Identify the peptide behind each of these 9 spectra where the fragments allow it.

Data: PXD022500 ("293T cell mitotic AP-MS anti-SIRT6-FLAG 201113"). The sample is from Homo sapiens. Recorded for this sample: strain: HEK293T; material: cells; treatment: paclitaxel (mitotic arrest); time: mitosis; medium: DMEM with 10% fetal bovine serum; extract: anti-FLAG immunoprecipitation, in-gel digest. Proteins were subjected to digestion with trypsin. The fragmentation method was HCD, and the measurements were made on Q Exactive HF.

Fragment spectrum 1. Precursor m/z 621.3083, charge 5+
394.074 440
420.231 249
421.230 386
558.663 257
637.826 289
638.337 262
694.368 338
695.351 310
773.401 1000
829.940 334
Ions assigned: y11^2 = 637.83, y12^2 = 694.37, y14^2 = 773.40, y15^2 = 829.94
Possible sequences:
- GFGYAEFEDLDSLLSALSLNEESLGNRR | low

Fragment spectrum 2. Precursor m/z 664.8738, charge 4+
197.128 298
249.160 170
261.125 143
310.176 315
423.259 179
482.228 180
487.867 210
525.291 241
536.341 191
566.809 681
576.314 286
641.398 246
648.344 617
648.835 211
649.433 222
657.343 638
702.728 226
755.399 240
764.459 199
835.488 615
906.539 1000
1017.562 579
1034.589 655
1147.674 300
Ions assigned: internal PV = 197.13, internal YP = 261.13, y2 = 310.18, y3 = 423.26, b10^2 = 525.29, y4 = 536.34, b11-H2O^2 = 566.81, b12-H2O^2 = 648.34, b12-NH3^2 = 648.84, y5 = 649.43, b12^2 = 657.34, b14^2 = 755.40, y6 = 764.46, y7 = 835.49, y8 = 906.54, y9-NH3 = 1017.56, y9 = 1034.59, y10 = 1147.67
Possible sequences:
- QKHDGTVGLLTYPVLQAADILLYK | high
Theoretical neutral mass: 2655.4636 Da

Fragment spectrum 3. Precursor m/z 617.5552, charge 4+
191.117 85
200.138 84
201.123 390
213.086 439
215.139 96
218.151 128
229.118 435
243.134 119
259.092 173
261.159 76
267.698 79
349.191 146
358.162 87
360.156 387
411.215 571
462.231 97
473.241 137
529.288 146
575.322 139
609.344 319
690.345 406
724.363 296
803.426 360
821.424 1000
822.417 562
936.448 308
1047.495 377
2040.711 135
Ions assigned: a2 = 191.12, y2-H2O = 200.14, y2-NH3 = 201.12, internal DP = 213.09, internal IE-CO = 215.14, y2 = 218.15, internal DI = 229.12, internal IE = 243.13, internal EE = 259.09, internal FI = 261.16, y3 = 349.19, internal DIE = 358.16, internal PDF = 360.16, y7^2 = 411.22, b4 = 462.23, internal PDFI = 473.24, b5 = 575.32, y5 = 609.34, b6 = 690.35, y6 = 724.36, b7 = 803.43, y7 = 821.42, y8 = 936.45, b9 = 1047.50
Possible sequences:
- AFKDIDIEDLEELDPDFIMAK | very high
Theoretical neutral mass: 2466.1876 Da

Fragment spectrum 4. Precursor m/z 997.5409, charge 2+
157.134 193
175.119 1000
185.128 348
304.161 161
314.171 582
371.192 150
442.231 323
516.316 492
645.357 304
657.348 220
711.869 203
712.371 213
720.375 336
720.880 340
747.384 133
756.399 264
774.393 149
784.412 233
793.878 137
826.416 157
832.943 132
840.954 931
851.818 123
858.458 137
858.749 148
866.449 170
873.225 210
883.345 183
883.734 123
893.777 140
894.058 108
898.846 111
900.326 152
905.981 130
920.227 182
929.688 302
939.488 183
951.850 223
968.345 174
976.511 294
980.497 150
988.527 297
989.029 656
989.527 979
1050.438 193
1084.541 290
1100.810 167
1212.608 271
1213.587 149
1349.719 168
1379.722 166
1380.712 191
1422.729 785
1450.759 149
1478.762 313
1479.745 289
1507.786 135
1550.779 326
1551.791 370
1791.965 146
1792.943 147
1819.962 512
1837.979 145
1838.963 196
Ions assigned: a2 = 157.13, y1 = 175.12, b2 = 185.13, y2 = 304.16, b3 = 314.17, internal AEIG = 371.19, y4 = 516.32, y5 = 645.36, y12-NH3^2 = 711.87, y12-NH3^2+i = 712.37, y12^2 = 720.38, y12^2+i = 720.88, y13-NH3^2 = 747.38, y6 = 774.39, y14^2 = 784.41, y15^2 = 840.95, p-H2O^2 = 988.53, p-NH3^2 = 989.03, p-NH3^2+i = 989.53, y9-NH3 = 1084.54, y10-NH3 = 1212.61, b13 = 1349.72, y12-NH3 = 1422.73, a14 = 1450.76, b14 = 1478.76, y14-NH3 = 1550.78, y14-NH3+i = 1551.79, a17 = 1791.97, b17 = 1819.96
Possible sequences:
- LAEIGAPIQGNREELVER | very high
Theoretical neutral mass: 1993.0593 Da

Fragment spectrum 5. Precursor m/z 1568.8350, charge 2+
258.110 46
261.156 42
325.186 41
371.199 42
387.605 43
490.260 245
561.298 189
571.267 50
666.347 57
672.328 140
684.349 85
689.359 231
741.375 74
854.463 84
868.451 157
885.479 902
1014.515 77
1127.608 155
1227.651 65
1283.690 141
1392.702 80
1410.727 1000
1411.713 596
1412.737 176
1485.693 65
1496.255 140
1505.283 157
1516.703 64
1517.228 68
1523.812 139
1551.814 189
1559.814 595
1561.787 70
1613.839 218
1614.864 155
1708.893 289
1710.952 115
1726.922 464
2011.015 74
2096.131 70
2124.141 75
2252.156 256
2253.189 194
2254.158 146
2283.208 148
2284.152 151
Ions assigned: internal EQ = 258.11, y2 = 261.16, internal PVQ = 325.19, y4 = 490.26, y5 = 561.30, b5 = 571.27, b6-H2O = 666.35, y6-NH3 = 672.33, b6 = 684.35, y6 = 689.36, b7 = 741.38, b8 = 854.46, y8-NH3 = 868.45, y8 = 885.48, y9 = 1014.52, y10 = 1127.61, y24^2 = 1283.69, y13-H2O = 1392.70, y13 = 1410.73, y14 = 1523.81, p-H2O^2 = 1559.81, b15 = 1613.84, b16-H2O = 1708.89, b16 = 1726.92, b21 = 2252.16, y21 = 2283.21
Possible sequences:
- ELAEQLGLSTGEKEKLPGELEPVQATQNK | high
Theoretical neutral mass: 3135.6299 Da

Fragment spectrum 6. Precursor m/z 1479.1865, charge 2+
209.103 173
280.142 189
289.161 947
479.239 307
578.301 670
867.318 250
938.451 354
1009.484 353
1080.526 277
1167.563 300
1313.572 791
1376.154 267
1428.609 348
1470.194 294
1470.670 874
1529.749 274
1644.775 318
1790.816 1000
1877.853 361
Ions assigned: b2 = 209.10, b3 = 280.14, y2 = 289.16, b5 = 479.24, b6 = 578.30, y7 = 867.32, b9 = 938.45, b10 = 1009.48, b11 = 1080.53, b12 = 1167.56, y11 = 1313.57, y12 = 1428.61, p-H2O^2 = 1470.19, p-NH3^2 = 1470.67, b15 = 1529.75, b16 = 1644.78, y15 = 1790.82, y16 = 1877.85
Possible sequences:
- AHAAQVTC[Carbamidomethyl]VAASPHKDSVFLSC[Carbamidomethyl]SEDNR | high
Theoretical neutral mass: 2956.3556 Da

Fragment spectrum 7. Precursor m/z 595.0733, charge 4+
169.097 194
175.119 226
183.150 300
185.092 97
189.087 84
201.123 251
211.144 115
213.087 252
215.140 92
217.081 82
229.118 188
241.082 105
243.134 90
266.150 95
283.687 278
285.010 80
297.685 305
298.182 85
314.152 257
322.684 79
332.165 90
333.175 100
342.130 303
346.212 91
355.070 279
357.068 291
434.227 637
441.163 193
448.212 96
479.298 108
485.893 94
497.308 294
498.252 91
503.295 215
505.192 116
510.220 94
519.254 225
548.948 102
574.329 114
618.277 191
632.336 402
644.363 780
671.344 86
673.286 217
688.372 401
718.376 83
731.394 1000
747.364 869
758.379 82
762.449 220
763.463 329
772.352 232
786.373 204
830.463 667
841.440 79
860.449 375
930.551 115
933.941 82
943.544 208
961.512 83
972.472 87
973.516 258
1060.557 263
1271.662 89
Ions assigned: internal PPA = 266.15, b6^2 = 297.69, y6^2 = 322.68, y3 = 333.18, internal PDE = 342.13, b7^2 = 346.21, y4 = 434.23, b5-H2O = 479.30, b5 = 497.31, internal PDEY = 505.19, internal PAPDE = 510.22, internal PDEYL = 618.28, y6 = 644.36, internal PAPDEY = 673.29, y7 = 731.39, b8 = 762.45, y8 = 830.46, b10 = 930.55, y9 = 943.54, b13 = 1271.66
Possible sequences:
- ASKPLPPAPAPDEYLVSPITGEK | very high
Theoretical neutral mass: 2376.2577 Da

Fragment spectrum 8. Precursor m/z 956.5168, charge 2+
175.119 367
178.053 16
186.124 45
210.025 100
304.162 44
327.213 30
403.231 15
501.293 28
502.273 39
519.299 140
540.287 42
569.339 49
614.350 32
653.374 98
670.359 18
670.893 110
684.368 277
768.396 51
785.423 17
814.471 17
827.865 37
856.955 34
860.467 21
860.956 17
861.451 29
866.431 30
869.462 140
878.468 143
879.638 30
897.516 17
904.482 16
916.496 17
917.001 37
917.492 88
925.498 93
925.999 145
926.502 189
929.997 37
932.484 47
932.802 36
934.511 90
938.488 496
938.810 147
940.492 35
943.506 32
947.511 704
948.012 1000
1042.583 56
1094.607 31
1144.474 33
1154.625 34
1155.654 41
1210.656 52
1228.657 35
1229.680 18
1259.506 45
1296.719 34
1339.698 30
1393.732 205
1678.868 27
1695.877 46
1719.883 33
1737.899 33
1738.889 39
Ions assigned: y1 = 175.12, b3 = 327.21, y4-H2O = 501.29, y4-NH3 = 502.27, y4 = 519.30, b5 = 569.34, b6 = 684.37, b16^2 = 869.46, p-H2O^2 = 947.51, p-NH3^2 = 948.01, b10 = 1094.61, y11-H2O = 1210.66, y11 = 1228.66, b13 = 1393.73, b16-H2O = 1719.88, b16 = 1737.90, b16+i = 1738.89
Possible sequences:
- IGRIEDVTPIPSDSTRR | high
Theoretical neutral mass: 1911.0174 Da

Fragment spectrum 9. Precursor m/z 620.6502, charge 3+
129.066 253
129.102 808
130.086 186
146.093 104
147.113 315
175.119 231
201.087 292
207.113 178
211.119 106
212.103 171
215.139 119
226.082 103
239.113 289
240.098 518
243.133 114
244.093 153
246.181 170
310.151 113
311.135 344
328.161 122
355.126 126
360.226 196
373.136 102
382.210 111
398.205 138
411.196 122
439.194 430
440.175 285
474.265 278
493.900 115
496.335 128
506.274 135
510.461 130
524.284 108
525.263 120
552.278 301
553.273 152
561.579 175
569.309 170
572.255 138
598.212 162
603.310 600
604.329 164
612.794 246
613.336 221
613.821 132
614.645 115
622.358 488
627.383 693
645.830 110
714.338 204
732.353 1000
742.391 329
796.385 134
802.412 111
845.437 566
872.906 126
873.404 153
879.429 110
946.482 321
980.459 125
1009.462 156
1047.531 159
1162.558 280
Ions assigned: y1-H2O = 129.10, y1-NH3 = 130.09, y1 = 147.11, internal AE = 201.09, internal TL = 215.14, internal EN-H2O = 226.08, b2-H2O = 239.11, b2-NH3 = 240.10, internal EI = 243.13, internal EN = 244.09, y2 = 246.18, b3-H2O = 310.15, b3-NH3 = 311.14, b3 = 328.16, internal EEN-H2O = 355.13, y3 = 360.23, internal EEN = 373.14, b7-H2O^2 = 398.21, b4-H2O = 439.19, b4-NH3 = 440.18, y4 = 474.27, b5-H2O = 552.28, y5 = 603.31, p-H2O^3 = 614.65, y11^2 = 645.83, y6-H2O = 714.34, y6 = 732.35, b7-NH3 = 796.39, y14^2 = 802.41, y7 = 845.44, y8 = 946.48, y9 = 1047.53, y10 = 1162.56
Possible sequences:
- QQAEIKDTTLEENNVK | very high
Theoretical neutral mass: 1858.9272 Da